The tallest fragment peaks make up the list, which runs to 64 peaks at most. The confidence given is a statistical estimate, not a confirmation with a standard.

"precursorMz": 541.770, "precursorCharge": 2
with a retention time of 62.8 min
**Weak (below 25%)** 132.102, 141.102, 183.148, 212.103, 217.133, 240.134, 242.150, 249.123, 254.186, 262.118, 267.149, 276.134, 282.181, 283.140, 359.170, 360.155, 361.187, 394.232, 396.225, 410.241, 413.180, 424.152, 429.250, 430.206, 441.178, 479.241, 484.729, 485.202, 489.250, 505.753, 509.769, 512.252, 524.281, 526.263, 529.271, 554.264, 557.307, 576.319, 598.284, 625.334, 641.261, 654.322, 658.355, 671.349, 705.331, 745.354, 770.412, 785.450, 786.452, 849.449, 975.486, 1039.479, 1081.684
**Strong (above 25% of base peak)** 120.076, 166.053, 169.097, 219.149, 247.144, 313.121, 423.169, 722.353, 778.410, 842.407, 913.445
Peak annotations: 166.053 (y1 +M[Oxidation]); 313.121 (y2 +F); 441.178 (y3 +Q); 554.264 (y4 +I); 722.353 (y6 +PA); 247.144 (b2 +VF); 361.187 (b3 +N); 529.271 (b5 +PA); 770.412 (b7 +IQ); 249.123 (y2-CH4SO); 423.169 (y3-H2O); 424.152 (y3-NH3); 658.355 (y6-CH4SO); 705.331 (y6-NH3); 512.252 (b5-NH3); 625.334 (b6-NH3); 219.149 (a2); 509.769 (parent-CH4SO^2); 282.181 (internal-PAI); 283.140 (internal-NPA); 359.170 (internal-FNP); 396.225 (internal-NPAI); 410.241 (internal-PAIQ); 430.206 (internal-FNPA); 557.307 (internal-PAIQF)
Possible peptides:
  VFNPAIQFM[Oxidation]: very strong
Modifications: oxidation on M9
Calculated monoisotopic mass: 1081.5267 Da
Bonds covered: 6 of 8
From protein: Peroxisomal membrane protein PMP34 (SLC25A17, O43808)
Observed mass: 1081.525 Da
Order taken from the database: V1-F2, P4-A5

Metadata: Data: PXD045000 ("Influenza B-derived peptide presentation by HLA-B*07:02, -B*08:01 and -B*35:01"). The sample was prepared from Homo sapiens. Recorded for this sample: strain: C1R.B*07:02; material: B-lymphoblastoid cells; genotype: transfected with HLA-B*07:02; treatment: uninfected; extract: HLA class I peptides immunopurified with W6/32 antibody; fraction: pool 1. No protease step here; the peptides were measured undigested. Acquired on Q Exactive.